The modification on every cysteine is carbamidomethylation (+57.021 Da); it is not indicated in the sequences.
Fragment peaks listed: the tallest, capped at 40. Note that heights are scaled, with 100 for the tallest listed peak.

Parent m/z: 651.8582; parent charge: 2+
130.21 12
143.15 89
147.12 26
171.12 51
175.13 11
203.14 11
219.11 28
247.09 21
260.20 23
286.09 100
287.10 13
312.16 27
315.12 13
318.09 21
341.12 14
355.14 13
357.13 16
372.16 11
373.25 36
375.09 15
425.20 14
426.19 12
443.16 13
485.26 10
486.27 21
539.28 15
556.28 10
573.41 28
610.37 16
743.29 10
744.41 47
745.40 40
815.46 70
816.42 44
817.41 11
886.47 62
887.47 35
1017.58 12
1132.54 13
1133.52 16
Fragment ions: 286.09 b3, 143.15 a2, 815.46 y8, 886.47 y9, 171.12 b2, 744.41 y7, 816.42 y8 M+1, 373.25 y3, 887.47 y9 M+1, 573.41 y5, 147.12 y1, 260.20 y2, 486.27 y4, 355.14 y3-18, 1132.54 y11, 1017.58 y10, 556.28 y5-17
Top candidate: GIDMAAGNSILIK [99%]
Mods: none | Matched intensity: 65% | Protein match: Enolase (eno, Q110V4)

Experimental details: The sample derives from Trichodesmium erythraeum IMS101. The sample: strain: IMS101. Digestion protease: trypsin. The experiment used Orbitrap Fusion as its mass spectrometer. Fragment masses are of low resolution, good to about 0.5 m/z.